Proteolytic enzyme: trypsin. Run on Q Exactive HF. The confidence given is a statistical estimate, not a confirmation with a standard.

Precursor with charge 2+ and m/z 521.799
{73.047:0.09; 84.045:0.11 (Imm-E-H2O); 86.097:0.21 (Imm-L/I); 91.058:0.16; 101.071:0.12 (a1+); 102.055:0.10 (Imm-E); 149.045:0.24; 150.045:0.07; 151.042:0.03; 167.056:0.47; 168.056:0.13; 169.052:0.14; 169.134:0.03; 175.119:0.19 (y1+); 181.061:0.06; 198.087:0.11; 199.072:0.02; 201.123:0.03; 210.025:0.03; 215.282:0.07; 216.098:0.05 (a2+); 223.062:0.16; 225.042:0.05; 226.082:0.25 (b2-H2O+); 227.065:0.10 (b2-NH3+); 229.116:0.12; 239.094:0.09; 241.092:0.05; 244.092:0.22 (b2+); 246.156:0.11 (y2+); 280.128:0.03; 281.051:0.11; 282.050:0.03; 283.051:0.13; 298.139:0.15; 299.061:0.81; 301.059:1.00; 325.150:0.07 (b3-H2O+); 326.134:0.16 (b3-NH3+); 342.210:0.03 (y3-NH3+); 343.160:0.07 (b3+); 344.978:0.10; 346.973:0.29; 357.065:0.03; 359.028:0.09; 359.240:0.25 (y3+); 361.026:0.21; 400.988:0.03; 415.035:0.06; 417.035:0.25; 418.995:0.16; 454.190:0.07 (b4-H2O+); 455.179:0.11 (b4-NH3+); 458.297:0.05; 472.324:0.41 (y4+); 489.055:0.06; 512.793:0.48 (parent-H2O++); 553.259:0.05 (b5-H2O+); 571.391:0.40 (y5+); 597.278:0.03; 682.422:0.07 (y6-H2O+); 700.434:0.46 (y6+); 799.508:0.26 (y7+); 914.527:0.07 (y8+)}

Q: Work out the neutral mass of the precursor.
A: Evaluating 2 × (m/z − 1.00728) gives 1041.583 Da.

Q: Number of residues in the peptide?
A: It contains 9 residues.

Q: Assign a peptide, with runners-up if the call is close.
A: {"QDVEVILAR": "99%"}